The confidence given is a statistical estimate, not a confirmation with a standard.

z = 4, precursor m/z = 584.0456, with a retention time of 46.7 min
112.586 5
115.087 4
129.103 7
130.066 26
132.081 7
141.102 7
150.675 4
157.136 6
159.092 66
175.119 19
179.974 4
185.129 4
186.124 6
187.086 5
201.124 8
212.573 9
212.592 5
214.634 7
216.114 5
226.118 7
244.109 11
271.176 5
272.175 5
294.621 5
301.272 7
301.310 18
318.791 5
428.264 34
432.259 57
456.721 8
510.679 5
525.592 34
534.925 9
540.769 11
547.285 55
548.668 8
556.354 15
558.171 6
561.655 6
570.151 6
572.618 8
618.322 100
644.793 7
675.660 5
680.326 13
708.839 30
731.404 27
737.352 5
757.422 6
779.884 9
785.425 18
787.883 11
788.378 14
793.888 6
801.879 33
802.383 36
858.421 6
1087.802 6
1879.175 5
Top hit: LSEDLYHRC(cam)LQ(deam)SVLEGLGSR 0.65
Peak annotations: 175.119 y1; 432.259 y4; 618.322 y6; 731.404 y7; 201.124 b2; 708.839 b11 2+; 801.879 b13 2+; 534.925 b13 3+; 858.421 b14 2+; 572.618 b14 3+; 802.383 b13 2+ isotope

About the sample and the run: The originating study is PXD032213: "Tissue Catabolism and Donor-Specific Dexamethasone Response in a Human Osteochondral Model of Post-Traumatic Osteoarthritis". The sample was obtained from Homo sapiens. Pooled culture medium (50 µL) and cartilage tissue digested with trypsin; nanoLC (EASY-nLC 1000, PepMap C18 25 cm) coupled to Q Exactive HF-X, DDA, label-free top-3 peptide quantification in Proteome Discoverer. Sample details: material: articular cartilage; clinical group: normal (Collins grade 0-1); treatment: no treatment; time: 21 days culture; medium: low-glucose phenol red-free DMEM. The peptides come from proteins digested with trypsin. Precursors were fragmented using HCD; instrument: Q Exactive HF-X.